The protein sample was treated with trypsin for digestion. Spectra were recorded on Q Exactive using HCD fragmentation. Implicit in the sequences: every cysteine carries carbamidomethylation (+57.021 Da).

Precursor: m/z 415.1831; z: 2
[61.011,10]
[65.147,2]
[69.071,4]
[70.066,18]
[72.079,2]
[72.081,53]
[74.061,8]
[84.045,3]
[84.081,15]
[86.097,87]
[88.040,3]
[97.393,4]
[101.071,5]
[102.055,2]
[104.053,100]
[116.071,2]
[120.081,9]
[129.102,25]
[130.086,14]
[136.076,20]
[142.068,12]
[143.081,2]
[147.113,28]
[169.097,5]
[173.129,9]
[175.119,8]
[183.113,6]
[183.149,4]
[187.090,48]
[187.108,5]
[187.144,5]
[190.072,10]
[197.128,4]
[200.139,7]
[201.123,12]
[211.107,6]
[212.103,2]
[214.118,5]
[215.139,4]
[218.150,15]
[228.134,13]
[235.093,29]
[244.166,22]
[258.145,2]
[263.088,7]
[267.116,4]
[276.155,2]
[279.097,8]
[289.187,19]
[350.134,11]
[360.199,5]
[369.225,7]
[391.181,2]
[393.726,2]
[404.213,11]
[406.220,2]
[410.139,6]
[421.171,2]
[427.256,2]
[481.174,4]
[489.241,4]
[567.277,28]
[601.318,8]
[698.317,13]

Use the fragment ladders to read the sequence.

The precursor ion (m/z 415.1831, charge 2+) has a neutral mass of 828.352 Da.

Take water plus a proton (19.018) as the start and read the y series from the C-terminus:
y1 147.113: +128.095 = K
y2 218.150: +71.037 = A
y3 289.187: +71.037 = A
y4 404.213: +115.026 = D
y5 567.277: +163.064 = Y
y6 698.317: +131.040 = M
What remains between the final y ion and the whole peptide (MH+)? 131.04 = M

The spectrum is assigned to MMYDAAK, calculated mass 828.351 Da.

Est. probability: 99%
Interpreted peaks: 147.113 y(1), 218.150 y(2), 289.187 y(3), 404.213 y(4), 567.277 y(5), 698.317 y(6), 263.088 b(2), 129.102 y(1)-H2O, 130.086 y(1)-NH3, 200.139 y(2)-H2O, 201.123 y(2)-NH3, 235.093 a(2), 350.134 int YDA, 410.139 int MYD, 421.171 int YDAA, 481.174 int MYDA, 84.081 imm. K-NH3, 88.040 imm. D, 104.053 imm. M, 136.076 imm. Y